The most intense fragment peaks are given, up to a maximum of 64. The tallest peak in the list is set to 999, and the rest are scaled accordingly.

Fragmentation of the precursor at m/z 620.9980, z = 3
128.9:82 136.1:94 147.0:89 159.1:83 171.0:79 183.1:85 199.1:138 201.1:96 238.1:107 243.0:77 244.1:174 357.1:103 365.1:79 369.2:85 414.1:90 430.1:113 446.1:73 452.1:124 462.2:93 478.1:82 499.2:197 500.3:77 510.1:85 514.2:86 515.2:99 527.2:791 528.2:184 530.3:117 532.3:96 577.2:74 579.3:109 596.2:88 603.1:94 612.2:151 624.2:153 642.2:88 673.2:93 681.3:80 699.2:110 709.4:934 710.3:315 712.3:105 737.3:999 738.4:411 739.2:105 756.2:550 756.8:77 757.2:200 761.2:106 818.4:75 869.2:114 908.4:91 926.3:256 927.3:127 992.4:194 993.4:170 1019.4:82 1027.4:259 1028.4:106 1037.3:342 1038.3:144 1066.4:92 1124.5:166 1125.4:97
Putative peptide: RLWAPLPTGIGSC[Carbamidomethyl]SFAK (near certain, 99%)
Modifications: carbamidomethylation on C13
From protein: 3-dehydroquinate synthase (Tery_2977, Q110D9)
Position in protein: 392-408
Species: Trichodesmium erythraeum
Neutral mass: 1859.972 Da
Fragment assignments:
128.9 82 n/a
136.1 94 n/a
147.0 89 y_1
159.1 83 imm. W
171.0 79 n/a
183.1 85 y_3^2
199.1 138 n/a
201.1 96 n/a
238.1 107 n/a
243.0 77 n/a
244.1 174 n/a
357.1 103 n/a
365.1 79 y_3
369.2 85 b_6^2
414.1 90 n/a
430.1 113 n/a
446.1 73 n/a
452.1 124 y_4
462.2 93 n/a
478.1 82 n/a
499.2 197 a_4
500.3 77 n/a
510.1 85 n/a
514.2 86 y_10^2
515.2 99 n/a
527.2 791 b_4
528.2 184 b_4+i
530.3 117 n/a
532.3 96 n/a
577.2 74 n/a
579.3 109 n/a
596.2 88 a_5
603.1 94 n/a
612.2 151 y_5
624.2 153 b_5
642.2 88 n/a
673.2 93 n/a
681.3 80 n/a
699.2 110 y_6
709.4 934 a_6
710.3 315 n/a
712.3 105 n/a
737.3 999 b_6
738.4 411 b_6+i
739.2 105 n/a
756.2 550 y_7
756.8 77 n/a
757.2 200 n/a
761.2 106 n/a
818.4 75 n/a
869.2 114 y_8
908.4 91 n/a
926.3 256 y_9
927.3 127 y_9+i
992.4 194 b_9
993.4 170 n/a
1019.4 82 n/a
1027.4 259 y_10
1028.4 106 y_10+i
1037.3 342 n/a
1038.3 144 n/a
1066.4 92 n/a
1124.5 166 y_11
1125.4 97 y_11+i

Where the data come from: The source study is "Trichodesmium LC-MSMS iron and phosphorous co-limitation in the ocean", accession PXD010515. The sample comes from Trichodesmium erythraeum IMS101. The sample: strain: IMS101. Enzymatic digestion was performed using trypsin. The instrument used was Orbitrap Fusion. Low-resolution MS/MS; allow 0.5 m/z on fragment masses.